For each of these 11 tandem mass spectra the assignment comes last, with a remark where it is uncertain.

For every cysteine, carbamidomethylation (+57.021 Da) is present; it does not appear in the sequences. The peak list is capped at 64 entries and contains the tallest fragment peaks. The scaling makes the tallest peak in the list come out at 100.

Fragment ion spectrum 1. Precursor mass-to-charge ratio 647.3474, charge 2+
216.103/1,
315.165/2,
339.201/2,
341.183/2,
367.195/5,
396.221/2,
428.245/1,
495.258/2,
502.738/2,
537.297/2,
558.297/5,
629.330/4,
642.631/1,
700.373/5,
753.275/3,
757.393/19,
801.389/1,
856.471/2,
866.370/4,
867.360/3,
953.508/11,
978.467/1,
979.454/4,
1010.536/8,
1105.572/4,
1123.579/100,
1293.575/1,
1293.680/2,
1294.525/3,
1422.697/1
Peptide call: GIP[Oxidation]GPVGAAGATGPR
Assignment confidence: fairly high
Error: -2.7 ppm
Residues whose order the peaks leave open: G1-I2, G10-R15
Ion assignments: 341.183 = b4; 367.195 = internal P[Oxidation]GPV; 396.221 = internal PVGAA; 495.258 = internal P[Oxidation]GPVGA; 537.297 = b6; 558.297 = y6; 629.330 = y7; 700.373 = y8; 757.393 = y9; 856.471 = y10; 953.508 = y11; 1010.536 = y12; 1105.572 = y13-H2O; 1123.579 = y13; 1293.680 = precursor

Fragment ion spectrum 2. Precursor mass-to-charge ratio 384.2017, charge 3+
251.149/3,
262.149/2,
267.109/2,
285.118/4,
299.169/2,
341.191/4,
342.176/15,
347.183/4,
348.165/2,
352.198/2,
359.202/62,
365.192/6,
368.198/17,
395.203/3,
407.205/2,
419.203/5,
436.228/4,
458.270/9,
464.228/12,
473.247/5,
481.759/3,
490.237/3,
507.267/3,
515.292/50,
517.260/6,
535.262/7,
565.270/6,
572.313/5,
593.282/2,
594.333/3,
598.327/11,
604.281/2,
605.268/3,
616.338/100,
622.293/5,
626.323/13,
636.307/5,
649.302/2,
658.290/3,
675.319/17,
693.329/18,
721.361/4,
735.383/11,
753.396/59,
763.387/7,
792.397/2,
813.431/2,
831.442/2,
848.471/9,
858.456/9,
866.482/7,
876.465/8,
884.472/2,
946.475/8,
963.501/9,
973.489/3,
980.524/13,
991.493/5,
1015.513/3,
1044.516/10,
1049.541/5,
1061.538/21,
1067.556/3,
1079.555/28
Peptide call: no reliable match

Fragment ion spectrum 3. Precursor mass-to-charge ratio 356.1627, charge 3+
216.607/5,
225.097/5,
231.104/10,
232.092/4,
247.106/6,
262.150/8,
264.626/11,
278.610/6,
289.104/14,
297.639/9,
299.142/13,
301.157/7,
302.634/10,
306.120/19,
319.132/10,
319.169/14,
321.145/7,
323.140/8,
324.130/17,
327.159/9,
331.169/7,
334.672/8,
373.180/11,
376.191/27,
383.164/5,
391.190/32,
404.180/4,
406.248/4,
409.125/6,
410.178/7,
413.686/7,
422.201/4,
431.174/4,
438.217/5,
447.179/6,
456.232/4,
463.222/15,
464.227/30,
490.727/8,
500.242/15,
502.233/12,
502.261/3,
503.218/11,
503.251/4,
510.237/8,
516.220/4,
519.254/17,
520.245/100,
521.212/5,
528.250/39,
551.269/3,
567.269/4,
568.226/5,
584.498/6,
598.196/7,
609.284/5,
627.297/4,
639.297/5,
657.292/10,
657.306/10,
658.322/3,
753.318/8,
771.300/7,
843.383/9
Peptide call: SHGQHGSGSGR
Assignment confidence: high
Error: -3.5 ppm
Peptide ends: one end was not made by the enzyme
Residues whose order the peaks leave open: S1-H2, G3-Q4, S9-R11
Ion assignments: 225.097 = b2; 232.092 = internal SGS; 301.157 = y3-H2O; 302.634 = b6^2; 319.169 = y3; 376.191 = y4; 410.178 = b4; 463.222 = y5; 502.233 = y6-H2O; 503.218 = y6-NH3; 520.245 = y6; 639.297 = y7-H2O; 657.306 = y7

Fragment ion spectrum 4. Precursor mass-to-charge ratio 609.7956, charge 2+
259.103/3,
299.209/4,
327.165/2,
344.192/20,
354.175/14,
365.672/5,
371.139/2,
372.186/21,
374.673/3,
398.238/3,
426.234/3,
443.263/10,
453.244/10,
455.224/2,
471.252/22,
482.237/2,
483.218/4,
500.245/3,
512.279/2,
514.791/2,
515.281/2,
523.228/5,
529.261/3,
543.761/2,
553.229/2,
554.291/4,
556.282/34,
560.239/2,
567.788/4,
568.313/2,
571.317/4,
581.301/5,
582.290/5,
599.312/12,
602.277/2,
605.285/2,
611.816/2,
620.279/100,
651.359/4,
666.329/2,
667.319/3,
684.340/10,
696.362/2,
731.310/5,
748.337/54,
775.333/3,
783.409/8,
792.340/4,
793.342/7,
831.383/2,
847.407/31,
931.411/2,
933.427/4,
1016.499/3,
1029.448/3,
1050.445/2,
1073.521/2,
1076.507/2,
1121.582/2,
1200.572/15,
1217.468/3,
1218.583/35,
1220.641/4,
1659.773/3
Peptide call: SGGGLVQPGGSM[Oxidation]R
Assignment confidence: fairly high
Error: -4.6 ppm
Peptide ends: one end was not made by the enzyme
Residues whose order the peaks leave open: S1-G4, G9-R13
Ion assignments: 259.103 = b4; 344.192 = a5; 354.175 = b5-H2O; 365.672 = y7-H2O^2; 372.186 = b5; 374.673 = y7^2; 398.238 = internal GLVQ; 453.244 = b6-H2O; 471.252 = b6; 523.228 = y5; 529.261 = y11-NH3^2; 556.282 = y6-CH4SO; 571.317 = a7; 581.301 = b7-H2O; 582.290 = b7-NH3; 599.312 = b7; 620.279 = y6; 684.340 = y7-CH4SO; 696.362 = b8; 731.310 = y7-NH3; 748.337 = y7; 783.409 = y8-CH4SO; 847.407 = y8; 1218.583 = precursor

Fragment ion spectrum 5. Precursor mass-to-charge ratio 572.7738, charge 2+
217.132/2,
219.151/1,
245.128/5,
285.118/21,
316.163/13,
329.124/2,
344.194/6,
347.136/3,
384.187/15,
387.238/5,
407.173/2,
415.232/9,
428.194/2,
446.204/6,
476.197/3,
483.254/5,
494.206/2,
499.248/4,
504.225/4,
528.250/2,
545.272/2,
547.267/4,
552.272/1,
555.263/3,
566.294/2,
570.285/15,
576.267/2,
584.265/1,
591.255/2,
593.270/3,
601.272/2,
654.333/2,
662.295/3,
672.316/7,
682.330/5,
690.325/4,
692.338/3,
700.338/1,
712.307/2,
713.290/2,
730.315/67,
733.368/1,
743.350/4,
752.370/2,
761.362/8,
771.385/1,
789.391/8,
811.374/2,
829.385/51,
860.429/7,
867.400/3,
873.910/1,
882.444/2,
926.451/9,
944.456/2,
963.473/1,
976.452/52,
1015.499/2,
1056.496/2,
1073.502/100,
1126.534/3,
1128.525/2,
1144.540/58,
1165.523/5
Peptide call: APFVCSVVHE
Assignment confidence: high
Error: -4.6 ppm
Peptide ends: one end was not made by the enzyme
Residues whose order the peaks leave open: none
Ion assignments: 217.132 = internal PF-CO; 245.128 = internal PF; 285.118 = y2; 316.163 = b3; 329.124 = internal VCS-H2O; 344.194 = internal PFV; 347.136 = internal VCS; 384.187 = y3; 387.238 = a4; 407.173 = internal FVC; 415.232 = b4; 446.204 = internal VCSV; 483.254 = y4; 494.206 = internal FVCS; 499.248 = b9^2; 504.225 = internal PFVC; 528.250 = y9-H2O^2; 552.272 = y5-H2O; 570.285 = y5; 591.255 = internal PFVCS; 662.295 = b6; 690.325 = internal PFVCSV; 712.307 = y6-H2O; 730.315 = y6; 733.368 = a7; 743.350 = b7-H2O; 761.362 = b7; 811.374 = y7-H2O; 829.385 = y7; 860.429 = b8; 976.452 = y8; 1073.502 = y9; 1144.540 = precursor

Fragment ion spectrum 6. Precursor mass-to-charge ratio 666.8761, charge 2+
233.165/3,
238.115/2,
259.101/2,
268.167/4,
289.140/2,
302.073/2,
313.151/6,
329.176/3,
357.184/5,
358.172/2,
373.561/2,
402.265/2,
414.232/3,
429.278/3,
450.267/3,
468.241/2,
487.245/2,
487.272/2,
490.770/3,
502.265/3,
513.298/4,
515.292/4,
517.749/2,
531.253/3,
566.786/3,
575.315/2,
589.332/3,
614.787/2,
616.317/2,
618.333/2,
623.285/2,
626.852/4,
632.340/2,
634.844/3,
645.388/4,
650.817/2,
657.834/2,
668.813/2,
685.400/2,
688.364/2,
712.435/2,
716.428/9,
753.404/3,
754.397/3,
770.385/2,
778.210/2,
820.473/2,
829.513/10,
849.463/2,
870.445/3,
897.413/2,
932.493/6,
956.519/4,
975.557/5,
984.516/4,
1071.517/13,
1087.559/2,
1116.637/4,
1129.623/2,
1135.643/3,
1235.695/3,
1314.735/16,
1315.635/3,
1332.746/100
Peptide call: PTGTFIASGVVVGK
Assignment confidence: fairly high
Error: -5.4 ppm
Peptide ends: one end was not made by the enzyme
Residues whose order the peaks leave open: T2-F5, S8-V12, G13-K14
Ion assignments: 238.115 = b3-H2O; 645.388 = y7; 688.364 = b7; 716.428 = y8; 829.513 = y9; 1116.637 = y12-H2O; 1129.623 = b12; 1235.695 = y13; 1332.746 = precursor

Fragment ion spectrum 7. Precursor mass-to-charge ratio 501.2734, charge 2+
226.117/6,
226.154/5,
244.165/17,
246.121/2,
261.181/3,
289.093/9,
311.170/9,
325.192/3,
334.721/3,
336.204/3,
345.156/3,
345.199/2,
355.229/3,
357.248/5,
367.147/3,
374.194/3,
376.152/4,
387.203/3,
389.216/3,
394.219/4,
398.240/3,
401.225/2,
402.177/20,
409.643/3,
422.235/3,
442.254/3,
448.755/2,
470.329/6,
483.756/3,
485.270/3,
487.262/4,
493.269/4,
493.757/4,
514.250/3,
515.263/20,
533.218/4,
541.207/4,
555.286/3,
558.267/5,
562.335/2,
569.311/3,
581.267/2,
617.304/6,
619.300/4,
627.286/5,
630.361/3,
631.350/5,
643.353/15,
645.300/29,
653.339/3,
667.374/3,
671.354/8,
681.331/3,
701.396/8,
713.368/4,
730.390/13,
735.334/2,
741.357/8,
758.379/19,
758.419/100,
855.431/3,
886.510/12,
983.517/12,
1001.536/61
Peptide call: DKGACLLPK
Assignment confidence: high
Error: -5.3 ppm
Peptide ends: one end was not made by the enzyme
Residues whose order the peaks leave open: none
Ion assignments: 226.117 = b2-H2O; 226.154 = y2-H2O; 244.165 = y2; 289.093 = internal GAC; 345.156 = internal ACL; 357.248 = y3; 387.203 = internal CLL; 402.177 = internal GACL; 470.329 = y4; 617.304 = a6; 627.286 = b6-H2O; 630.361 = y5; 645.300 = b6; 701.396 = y6; 730.390 = a7; 741.357 = b7-NH3; 758.379 = b7; 758.419 = y7; 855.431 = b8; 886.510 = y8; 1001.536 = precursor

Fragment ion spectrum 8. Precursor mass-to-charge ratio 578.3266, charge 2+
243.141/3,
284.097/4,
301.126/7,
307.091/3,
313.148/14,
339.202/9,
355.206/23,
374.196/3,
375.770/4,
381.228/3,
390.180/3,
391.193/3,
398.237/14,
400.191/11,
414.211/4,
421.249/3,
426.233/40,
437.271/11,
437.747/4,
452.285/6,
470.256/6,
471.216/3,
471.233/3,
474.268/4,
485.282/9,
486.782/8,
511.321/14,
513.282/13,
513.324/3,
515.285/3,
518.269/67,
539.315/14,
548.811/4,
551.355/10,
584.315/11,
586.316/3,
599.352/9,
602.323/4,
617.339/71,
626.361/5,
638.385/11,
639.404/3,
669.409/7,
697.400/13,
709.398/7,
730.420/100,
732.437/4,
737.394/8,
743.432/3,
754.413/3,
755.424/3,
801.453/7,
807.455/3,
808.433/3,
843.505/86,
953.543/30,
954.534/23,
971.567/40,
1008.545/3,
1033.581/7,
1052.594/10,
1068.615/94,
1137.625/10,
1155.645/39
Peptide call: SPQLLVYHAK
Assignment confidence: medium
Ion assignments: 301.126 = internal YH; 313.148 = b3; 339.202 = internal PQL; 355.206 = y3; 398.237 = a4; 426.233 = b4; 452.285 = internal PQLL; 471.233 = internal VYHA; 511.321 = a5; 513.282 = internal LVYH; 518.269 = y4; 539.315 = b5; 551.355 = internal PQLLV; 617.339 = y5; 638.385 = b6; 730.420 = y6; 801.453 = b7; 843.505 = y7; 954.534 = y8-NH3; 971.567 = y8; 1068.615 = y9; 1155.645 = precursor

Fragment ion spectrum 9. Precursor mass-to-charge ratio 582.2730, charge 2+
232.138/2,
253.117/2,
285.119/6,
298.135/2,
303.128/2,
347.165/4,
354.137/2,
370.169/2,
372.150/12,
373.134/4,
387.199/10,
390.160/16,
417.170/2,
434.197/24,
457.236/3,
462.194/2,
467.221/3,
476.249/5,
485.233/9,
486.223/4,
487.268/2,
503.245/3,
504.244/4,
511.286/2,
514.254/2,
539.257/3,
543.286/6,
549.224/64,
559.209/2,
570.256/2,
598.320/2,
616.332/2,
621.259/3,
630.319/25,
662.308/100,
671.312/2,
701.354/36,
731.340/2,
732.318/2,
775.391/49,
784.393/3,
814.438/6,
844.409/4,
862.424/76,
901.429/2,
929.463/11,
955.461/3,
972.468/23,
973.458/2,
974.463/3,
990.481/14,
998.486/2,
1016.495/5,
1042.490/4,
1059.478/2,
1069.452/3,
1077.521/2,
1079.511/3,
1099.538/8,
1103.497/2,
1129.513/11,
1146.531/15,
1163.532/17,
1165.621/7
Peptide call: M[Oxidation]SN[Deamidated]LASGVPDR
Assignment confidence: fairly high
Error: +2.2 ppm
Residues whose order the peaks leave open: G7-V8, P9-R11
Ion assignments: 370.169 = y3-NH3; 387.199 = y3; 543.286 = y5; 630.319 = y6; 701.354 = y7; 814.438 = y8; 929.463 = y9; 998.486 = y10-H2O; 1016.495 = y10; 1163.532 = precursor

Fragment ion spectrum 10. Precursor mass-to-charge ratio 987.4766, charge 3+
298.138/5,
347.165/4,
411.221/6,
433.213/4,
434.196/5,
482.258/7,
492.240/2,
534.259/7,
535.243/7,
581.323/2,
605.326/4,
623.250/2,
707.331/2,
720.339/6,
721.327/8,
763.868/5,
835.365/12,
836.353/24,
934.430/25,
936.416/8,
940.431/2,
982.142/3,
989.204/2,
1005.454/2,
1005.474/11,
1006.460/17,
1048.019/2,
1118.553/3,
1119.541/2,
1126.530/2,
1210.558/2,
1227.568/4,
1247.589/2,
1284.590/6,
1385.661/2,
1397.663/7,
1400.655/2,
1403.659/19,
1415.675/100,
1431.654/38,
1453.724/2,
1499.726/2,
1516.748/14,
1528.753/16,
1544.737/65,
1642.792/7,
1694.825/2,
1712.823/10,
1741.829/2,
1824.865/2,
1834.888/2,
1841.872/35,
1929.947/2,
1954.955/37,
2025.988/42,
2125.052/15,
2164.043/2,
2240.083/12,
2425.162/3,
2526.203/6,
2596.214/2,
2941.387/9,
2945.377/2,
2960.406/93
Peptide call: KEFSLTCM[Oxidation]ITGFLPAEIAVDWTSNGR selected as M+1
Assignment confidence: high
Residues whose order the peaks leave open: K1-S4, T6-I9, P14-A15, S23-R26
Ion assignments: 298.138 = internal PAE; 411.221 = internal LPAE; 433.213 = y4; 482.258 = internal PAEIA; 492.240 = b4; 534.259 = y5; 581.323 = internal PAEIAV; 605.326 = b5; 707.331 = b12-H2O^2; 720.339 = y6; 763.868 = b13-H2O^2; 835.365 = y7; 934.430 = y8; 1005.474 = y9; 1118.553 = y10; 1126.530 = b9; 1227.568 = b10; 1247.589 = y11; 1284.590 = b11; 1397.663 = y13-H2O; 1403.659 = a12; 1415.675 = y13; 1431.654 = b12; 1516.748 = a13; 1528.753 = y14; 1544.737 = b13; 1694.825 = b15-H2O; 1712.823 = b15; 1841.872 = b16; 1929.947 = y18-NH3; 1954.955 = b17; 2025.988 = b18; 2125.052 = b19; 2240.083 = b20; 2596.214 = b23-H2O

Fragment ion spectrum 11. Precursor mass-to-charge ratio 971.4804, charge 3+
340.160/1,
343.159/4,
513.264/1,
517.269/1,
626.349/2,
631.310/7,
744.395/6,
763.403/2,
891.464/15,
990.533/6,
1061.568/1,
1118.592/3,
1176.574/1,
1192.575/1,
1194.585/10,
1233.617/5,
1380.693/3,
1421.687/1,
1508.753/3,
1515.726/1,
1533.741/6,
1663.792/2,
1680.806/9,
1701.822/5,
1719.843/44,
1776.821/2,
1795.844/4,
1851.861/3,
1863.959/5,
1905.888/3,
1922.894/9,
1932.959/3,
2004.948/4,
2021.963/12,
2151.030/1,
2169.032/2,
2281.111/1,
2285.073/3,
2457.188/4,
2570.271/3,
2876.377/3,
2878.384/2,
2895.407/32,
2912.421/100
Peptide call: NEVIGIHWGGVQNEFNGAVFINENVR
Assignment confidence: medium
Ion assignments: 343.159 = b3; 513.264 = b5; 517.269 = y4; 626.349 = b6; 631.310 = y5; 744.395 = y6; 763.403 = b7; 891.464 = y7; 990.533 = y8; 1061.568 = y9; 1118.592 = y10; 1508.753 = y13; 1515.726 = b14-H2O; 1533.741 = b14; 1663.792 = b15-NH3; 1680.806 = b15; 1776.821 = b16-H2O; 1851.861 = b17; 1905.888 = b18-NH3; 1922.894 = b18; 2004.948 = b19-NH3; 2021.963 = b19; 2151.030 = b20-H2O; 2169.032 = b20; 2457.188 = y22; 2570.271 = y23; 2912.421 = precursor

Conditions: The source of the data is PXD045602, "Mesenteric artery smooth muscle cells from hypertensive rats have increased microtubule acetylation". This sample is of Rattus norvegicus origin. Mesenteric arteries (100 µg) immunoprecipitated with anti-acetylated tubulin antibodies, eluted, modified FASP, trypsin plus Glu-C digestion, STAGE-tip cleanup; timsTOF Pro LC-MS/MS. The digestion used trypsin. Measured on timsTOF Pro. Charge deconvolution was applied to those fragments whose charge was readable.